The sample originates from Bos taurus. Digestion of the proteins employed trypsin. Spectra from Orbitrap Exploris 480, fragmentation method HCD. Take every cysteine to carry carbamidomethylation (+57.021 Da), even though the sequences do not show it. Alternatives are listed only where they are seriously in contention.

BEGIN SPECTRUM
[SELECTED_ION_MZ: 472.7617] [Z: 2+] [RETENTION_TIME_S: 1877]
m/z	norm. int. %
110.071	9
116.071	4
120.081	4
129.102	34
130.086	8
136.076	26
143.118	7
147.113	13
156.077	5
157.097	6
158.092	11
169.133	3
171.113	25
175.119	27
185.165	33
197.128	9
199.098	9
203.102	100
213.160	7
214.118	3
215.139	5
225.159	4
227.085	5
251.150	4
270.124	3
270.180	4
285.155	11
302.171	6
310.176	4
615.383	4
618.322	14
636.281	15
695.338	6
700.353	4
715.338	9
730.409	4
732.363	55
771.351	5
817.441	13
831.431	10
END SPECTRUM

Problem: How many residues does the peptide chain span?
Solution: Its length is 8 residues.

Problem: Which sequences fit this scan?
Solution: LVNSNLER (prob. 98%)

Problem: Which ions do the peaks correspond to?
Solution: 158.09 = y1-NH3; 175.12 = y1; 185.17 = a2; 213.16 = b2; 310.18 = b3-NH3; 618.32 = y5; 715.34 = y6-NH3; 732.36 = y6; 831.43 = y7

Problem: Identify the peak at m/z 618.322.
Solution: m/z 618.322 is y5: the last 5 residues (SNLER), charge 1+.